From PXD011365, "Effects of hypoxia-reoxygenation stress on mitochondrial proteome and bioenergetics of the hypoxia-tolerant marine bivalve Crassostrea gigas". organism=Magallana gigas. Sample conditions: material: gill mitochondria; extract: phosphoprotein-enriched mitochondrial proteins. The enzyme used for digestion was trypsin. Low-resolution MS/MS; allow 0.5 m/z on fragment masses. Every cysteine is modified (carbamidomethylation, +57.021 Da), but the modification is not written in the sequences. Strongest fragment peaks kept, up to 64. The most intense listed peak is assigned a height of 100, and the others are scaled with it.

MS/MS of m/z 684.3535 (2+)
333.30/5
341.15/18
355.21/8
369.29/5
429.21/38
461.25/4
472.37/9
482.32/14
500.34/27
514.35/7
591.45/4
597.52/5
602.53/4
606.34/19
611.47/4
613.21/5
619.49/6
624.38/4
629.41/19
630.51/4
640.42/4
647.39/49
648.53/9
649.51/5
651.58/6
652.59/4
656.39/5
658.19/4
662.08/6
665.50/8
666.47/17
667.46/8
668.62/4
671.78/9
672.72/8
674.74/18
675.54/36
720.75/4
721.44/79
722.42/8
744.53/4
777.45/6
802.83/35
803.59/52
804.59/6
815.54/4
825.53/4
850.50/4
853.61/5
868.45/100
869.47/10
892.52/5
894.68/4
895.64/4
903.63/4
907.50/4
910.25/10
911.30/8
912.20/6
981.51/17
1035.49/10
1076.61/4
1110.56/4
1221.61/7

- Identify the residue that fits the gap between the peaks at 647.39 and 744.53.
  Gap of 97.14 observed, consistent with residue mass 97.05 for proline (P).

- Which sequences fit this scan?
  {"GVTELFPYQWK": 0.99}

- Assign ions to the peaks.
  333.30 is y2, 369.29 is b4-18, 461.25 is y3, 472.37 is a5, 482.32 is b5-18, 500.34 is b5, 606.34 is y4-18 or y9^2+, 624.38 is y4, 629.41 is b6-18, 630.51 is b6-18 M+1, 647.39 is b6, 648.53 is b6 M+1, 675.54 is precursor-18^2+, 721.44 is y5, 722.42 is y5 M+1, 744.53 is b7, 850.50 is y6-18, 868.45 is y6, 869.47 is y6 M+1, 907.50 is b8, 981.51 is y7, 1035.49 is b9, 1110.56 is y8, 1221.61 is b10